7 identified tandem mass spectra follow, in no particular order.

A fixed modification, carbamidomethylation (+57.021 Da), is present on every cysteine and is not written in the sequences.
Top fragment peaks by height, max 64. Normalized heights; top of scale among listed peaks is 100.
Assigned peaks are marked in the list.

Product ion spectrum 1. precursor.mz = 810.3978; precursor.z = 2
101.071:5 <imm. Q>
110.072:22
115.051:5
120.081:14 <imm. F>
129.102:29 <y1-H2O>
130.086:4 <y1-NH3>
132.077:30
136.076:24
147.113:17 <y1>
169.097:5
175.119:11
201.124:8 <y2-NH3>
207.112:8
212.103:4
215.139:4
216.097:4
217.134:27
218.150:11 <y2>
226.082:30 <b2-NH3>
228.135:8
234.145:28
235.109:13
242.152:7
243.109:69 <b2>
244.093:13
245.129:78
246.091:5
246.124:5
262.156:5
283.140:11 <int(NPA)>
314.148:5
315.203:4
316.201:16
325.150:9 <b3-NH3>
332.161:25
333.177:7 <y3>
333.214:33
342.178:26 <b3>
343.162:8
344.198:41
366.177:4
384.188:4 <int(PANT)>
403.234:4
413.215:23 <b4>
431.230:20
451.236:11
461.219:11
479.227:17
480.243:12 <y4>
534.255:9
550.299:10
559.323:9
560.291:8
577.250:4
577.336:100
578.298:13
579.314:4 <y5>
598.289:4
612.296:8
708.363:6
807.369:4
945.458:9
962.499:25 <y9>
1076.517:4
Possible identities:
1) NQVAMNPANTVFDAK (confident)
Chemical formula: C69H110N20O23S | Calculated monoisotopic mass: 1618.7773 Da | Matched intensity: 31% | Cleavages seen: 9 of 14 | Stretches of unproven order: N1-Q2, M5-N6, P7-T10

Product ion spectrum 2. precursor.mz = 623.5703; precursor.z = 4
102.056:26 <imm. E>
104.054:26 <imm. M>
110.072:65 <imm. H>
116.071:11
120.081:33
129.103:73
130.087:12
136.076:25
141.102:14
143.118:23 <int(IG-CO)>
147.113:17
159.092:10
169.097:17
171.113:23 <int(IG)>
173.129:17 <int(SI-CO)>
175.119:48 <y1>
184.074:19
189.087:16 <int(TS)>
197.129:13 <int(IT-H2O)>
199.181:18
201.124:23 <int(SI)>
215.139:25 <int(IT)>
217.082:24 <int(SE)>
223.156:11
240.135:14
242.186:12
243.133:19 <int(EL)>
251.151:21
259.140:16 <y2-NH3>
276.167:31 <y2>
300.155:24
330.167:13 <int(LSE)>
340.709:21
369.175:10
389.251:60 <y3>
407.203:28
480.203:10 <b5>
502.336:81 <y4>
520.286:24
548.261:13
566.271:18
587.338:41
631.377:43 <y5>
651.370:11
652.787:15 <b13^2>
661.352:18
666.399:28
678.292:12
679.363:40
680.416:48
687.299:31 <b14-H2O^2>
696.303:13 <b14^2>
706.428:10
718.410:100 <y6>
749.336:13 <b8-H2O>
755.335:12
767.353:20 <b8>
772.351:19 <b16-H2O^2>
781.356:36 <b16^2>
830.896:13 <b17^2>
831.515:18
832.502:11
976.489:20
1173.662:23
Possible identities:
1) MPGGHSSIPSDHTSIGVLSELITR (confident)
Chemical formula: C106H175N31O36S | Calculated monoisotopic mass: 2490.2537 Da | Matched intensity: 54% | Cleavages seen: 12 of 23 | Stretches of unproven order: M1-H5, S6-I8, P9-T13, I15-G16

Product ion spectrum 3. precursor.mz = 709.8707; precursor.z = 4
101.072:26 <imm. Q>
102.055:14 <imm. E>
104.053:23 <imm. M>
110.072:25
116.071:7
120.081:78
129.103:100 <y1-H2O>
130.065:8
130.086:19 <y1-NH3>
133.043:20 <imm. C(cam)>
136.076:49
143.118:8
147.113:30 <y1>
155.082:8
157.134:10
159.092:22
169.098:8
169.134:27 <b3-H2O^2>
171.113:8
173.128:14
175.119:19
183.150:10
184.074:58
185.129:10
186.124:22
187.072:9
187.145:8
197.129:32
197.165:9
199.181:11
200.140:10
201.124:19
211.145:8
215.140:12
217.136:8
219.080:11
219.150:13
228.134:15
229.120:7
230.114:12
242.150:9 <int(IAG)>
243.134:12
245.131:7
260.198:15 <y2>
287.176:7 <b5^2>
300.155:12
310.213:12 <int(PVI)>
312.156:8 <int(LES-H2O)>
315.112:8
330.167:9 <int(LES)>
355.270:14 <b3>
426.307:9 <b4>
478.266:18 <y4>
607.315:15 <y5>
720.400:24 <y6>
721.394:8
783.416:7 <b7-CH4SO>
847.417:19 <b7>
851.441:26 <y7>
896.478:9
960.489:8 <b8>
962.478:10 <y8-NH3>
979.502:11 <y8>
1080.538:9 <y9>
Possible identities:
1) KIIAM[Oxidation]CNIAGKPVICATQMLESMIK (confident)
Chemical formula: C121H214N32O35S5 | Calculated monoisotopic mass: 2835.4553 Da | Matched intensity: 45% | Cleavages seen: 13 of 24 | Stretches of unproven order: K1-I3, C6-N7, A9-A16, S22-M23

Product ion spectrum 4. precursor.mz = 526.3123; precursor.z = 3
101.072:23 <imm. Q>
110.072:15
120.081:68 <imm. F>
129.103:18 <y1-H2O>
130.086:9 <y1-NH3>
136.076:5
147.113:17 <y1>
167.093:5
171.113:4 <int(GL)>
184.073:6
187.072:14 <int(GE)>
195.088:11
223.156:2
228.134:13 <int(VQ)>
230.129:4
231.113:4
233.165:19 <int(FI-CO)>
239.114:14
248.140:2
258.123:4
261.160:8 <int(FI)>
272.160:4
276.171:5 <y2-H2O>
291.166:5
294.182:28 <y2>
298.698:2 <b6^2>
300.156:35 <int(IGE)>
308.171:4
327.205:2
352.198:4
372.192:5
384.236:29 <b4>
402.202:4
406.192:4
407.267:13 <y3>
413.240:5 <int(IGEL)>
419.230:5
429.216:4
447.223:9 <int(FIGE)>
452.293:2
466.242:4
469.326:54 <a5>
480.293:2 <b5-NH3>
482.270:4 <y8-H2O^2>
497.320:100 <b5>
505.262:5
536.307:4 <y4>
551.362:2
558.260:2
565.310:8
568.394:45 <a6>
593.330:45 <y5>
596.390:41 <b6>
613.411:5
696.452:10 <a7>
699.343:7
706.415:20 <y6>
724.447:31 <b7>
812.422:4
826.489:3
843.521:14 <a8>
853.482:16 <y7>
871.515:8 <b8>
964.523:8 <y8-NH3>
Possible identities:
1) RGLGLVQFIGELFK (confident)
Chemical formula: C75H121N19O18 | Calculated monoisotopic mass: 1575.9137 Da | Matched intensity: 82% | Cleavages seen: 10 of 13 | Stretches of unproven order: R1-G4

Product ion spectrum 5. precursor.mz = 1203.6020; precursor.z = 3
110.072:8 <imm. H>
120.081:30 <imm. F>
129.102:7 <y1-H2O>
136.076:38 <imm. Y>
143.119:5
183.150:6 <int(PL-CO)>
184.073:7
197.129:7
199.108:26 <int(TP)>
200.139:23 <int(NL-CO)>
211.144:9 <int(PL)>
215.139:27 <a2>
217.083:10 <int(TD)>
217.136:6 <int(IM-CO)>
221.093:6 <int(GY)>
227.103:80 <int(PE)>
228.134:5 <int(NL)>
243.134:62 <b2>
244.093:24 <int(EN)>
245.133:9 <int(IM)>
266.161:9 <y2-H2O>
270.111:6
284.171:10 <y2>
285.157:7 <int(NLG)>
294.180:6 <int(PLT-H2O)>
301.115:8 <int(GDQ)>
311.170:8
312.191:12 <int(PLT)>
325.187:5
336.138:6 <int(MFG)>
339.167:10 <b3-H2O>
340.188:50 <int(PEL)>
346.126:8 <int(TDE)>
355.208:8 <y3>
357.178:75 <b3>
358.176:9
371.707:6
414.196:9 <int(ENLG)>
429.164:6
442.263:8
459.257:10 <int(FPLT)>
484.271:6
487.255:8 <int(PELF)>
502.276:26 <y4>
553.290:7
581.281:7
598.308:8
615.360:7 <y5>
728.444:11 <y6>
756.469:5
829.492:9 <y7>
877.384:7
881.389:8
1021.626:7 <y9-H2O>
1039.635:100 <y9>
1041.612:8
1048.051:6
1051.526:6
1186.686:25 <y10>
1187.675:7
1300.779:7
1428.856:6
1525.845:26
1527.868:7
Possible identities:
1) LENLGAGDQGIMFGYATDETPELFPLTLLFAHK (probable)
Chemical formula: C166H250N38O50S | Calculated monoisotopic mass: 3607.7909 Da | Matched intensity: 81% | Cleavages seen: 10 of 32 | Stretches of unproven order: L1-E2, L4-L23, P25-L26, H32-K33

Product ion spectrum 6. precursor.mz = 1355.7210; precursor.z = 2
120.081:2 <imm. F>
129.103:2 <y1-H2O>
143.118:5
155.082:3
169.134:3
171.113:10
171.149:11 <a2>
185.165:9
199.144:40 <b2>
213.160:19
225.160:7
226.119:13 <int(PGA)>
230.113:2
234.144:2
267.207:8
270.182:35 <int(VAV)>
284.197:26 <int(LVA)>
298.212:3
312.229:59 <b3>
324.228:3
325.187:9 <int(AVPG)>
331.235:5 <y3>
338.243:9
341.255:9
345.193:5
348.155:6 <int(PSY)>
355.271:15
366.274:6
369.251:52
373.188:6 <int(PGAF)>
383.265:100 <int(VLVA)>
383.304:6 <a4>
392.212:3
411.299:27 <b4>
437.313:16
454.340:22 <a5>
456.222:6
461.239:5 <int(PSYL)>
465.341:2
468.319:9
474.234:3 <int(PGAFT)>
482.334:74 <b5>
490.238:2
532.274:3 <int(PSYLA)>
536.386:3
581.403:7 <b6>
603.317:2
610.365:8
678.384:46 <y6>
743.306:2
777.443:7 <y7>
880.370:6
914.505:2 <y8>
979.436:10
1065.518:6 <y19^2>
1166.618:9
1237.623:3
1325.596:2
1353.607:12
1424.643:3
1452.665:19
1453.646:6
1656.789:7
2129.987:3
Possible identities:
1) VVLVAVPGAFTPTCQQQHVPSYLAK (probable)
Chemical formula: C124H196N32O34S | Calculated monoisotopic mass: 2709.4312 Da | Matched intensity: 63% | Cleavages seen: 9 of 24 | Stretches of unproven order: P7-Q17, P20-Y22, L23-K25

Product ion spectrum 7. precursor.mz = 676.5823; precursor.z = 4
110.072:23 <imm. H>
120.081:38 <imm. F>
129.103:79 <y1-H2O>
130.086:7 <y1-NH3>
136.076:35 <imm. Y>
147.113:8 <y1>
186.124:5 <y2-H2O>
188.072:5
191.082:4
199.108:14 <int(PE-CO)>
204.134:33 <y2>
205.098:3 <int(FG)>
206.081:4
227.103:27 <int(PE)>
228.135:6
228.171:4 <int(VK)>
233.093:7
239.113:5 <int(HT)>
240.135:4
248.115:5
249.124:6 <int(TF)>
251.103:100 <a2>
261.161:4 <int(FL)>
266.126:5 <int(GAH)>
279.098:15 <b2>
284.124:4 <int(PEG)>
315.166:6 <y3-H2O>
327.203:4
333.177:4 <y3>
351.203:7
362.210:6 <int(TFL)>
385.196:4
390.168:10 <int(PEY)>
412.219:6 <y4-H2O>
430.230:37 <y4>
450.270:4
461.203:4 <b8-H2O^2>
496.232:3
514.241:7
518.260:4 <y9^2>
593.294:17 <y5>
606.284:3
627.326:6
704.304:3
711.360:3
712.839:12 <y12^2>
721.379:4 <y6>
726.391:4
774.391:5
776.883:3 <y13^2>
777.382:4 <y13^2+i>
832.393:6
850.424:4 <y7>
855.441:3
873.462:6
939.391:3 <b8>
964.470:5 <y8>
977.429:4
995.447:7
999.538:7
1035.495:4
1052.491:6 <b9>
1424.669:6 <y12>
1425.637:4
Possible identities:
1) DYFGAHTFLVKPEYANEKYPEGK (confident)
Chemical formula: C127H179N29O37 | Calculated monoisotopic mass: 2702.3017 Da | Matched intensity: 81% | Cleavages seen: 14 of 22 | Stretches of unproven order: D1-Y2, F3-F8, P12-Y14

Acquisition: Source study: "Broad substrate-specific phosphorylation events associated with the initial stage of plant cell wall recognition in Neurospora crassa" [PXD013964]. The biological material was derived from Neurospora crassa. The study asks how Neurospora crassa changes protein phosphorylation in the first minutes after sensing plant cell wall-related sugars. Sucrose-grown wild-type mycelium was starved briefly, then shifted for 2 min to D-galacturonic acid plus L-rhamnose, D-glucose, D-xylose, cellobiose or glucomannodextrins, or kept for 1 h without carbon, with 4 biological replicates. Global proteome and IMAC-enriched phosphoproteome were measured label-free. Mycelia lysed, reduced, alkylated, trypsin digested, C18 desalted; 200 µg peptides enriched for phosphopeptides by Fe3+-NTA IMAC; label-free LC-MS/MS on Q Exactive (HF) for global and phospho-proteome. The sample: strain: FGSC 2489; genotype: wild type; medium: Vogel's salts, pre-grown on 2% sucrose; treatment: D-galacturonic acid + L-rhamnose; dose: 1 mM each; time: 2 minute. Peptides were produced with trypsin as the protease.